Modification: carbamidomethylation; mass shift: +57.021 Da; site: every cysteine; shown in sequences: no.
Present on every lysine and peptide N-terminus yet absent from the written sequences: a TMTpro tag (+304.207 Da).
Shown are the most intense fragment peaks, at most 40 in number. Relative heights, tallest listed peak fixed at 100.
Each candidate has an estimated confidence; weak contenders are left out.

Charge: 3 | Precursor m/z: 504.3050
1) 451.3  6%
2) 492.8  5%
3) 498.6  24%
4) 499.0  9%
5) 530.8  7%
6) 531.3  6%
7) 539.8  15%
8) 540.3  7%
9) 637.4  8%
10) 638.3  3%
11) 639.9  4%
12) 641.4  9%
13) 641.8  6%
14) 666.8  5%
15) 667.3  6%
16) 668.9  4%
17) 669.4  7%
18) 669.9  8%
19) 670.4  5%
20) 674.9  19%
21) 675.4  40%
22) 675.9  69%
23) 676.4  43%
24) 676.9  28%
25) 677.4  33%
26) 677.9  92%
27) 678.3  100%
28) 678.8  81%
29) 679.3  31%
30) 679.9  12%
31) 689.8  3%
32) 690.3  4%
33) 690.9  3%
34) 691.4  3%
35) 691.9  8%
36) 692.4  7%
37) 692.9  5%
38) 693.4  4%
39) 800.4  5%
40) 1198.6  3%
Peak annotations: 451.3 -> y1+, 498.6 -> parent-H2O+++, 530.8 -> b6++, 637.4 -> y3+, 638.3 -> y3+ 13C, 800.4 -> y4+
ID: RLHYGEK 0.90
Formula: C56[13C]14H113N15[15N]4O17; Mass error: +1.2 ppm; Backbone bonds with an ion: 3 of 6; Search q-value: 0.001; Stretches of unproven order: R1-H3, G5-E6

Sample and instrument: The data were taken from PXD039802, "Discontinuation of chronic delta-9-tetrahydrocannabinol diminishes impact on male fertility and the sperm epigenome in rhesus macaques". Sampled organism(s): Macaca mulatta. Recorded for this sample: run type: fraction series; material: seminal fluid; mixed conditions: pre-THC, moderate THC, heavy THC and post-discontinuation samples plus pooled reference. Proteins were proteolysed with trypsin. Spectrometer: Orbitrap Fusion. MS2 resolution: low (0.5 m/z tolerance).